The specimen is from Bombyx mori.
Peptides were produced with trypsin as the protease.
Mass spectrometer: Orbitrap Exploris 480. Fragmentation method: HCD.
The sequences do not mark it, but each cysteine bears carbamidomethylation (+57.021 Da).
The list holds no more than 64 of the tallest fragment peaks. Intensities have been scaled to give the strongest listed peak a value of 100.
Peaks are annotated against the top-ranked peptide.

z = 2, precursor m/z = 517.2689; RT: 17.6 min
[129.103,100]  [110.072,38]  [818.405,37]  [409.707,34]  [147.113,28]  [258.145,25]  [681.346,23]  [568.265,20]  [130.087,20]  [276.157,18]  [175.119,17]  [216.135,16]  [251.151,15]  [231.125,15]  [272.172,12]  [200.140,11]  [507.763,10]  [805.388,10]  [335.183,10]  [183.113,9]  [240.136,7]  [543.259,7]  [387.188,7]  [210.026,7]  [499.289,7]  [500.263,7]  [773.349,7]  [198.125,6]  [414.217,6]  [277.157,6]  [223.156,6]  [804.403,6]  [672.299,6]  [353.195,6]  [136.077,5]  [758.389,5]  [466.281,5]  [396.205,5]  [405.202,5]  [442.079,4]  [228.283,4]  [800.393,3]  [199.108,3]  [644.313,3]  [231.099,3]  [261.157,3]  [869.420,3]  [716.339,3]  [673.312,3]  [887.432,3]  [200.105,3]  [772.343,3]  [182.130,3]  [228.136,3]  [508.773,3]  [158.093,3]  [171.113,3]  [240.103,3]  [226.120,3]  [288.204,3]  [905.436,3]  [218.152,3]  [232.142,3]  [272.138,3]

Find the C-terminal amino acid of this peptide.
Residue: lysine (K).

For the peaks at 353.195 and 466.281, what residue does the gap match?
A difference of 113.086 is observed; it matches leucine or isoleucine (L/I), residue mass 113.084.

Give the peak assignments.
y1 +K 147.113
y2 +E 276.157
y3 +E 405.202
y4 +Y 568.265
y5 +L 681.346
y6 +H 818.405
y6 2+ 409.707
b2 +SK 216.135
b3 +H 353.195
b4 +L 466.281
b6 +YE 758.389
b7 +E 887.432
y1-H2O 129.103
y1-NH3 130.087
y2-H2O 258.145
y3-H2O 387.188
y6-H2O 800.393
b2-H2O 198.125
b2-NH3 199.108
b3-H2O 335.183
b7-H2O 869.420
int. HL-CO 223.156
int. HL 251.151
int. LY 277.157
int. HLY 414.217
int. HLYE 543.259
immonium H 110.072
immonium Y 136.077

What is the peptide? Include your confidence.
SKHLYEEK (prob. 99%)

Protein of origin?
Low molecular mass lipoprotein 3 (LP3, Q00802), residues 47 to 54; it is shared, with other genes numbering 5.

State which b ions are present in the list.
b2, b3, b4, b6 and b7.

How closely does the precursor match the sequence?
The theoretical m/z is 517.2693, which gives an error of -0.7 ppm.

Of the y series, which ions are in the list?
y1, y2, y3, y4, y5 and y6.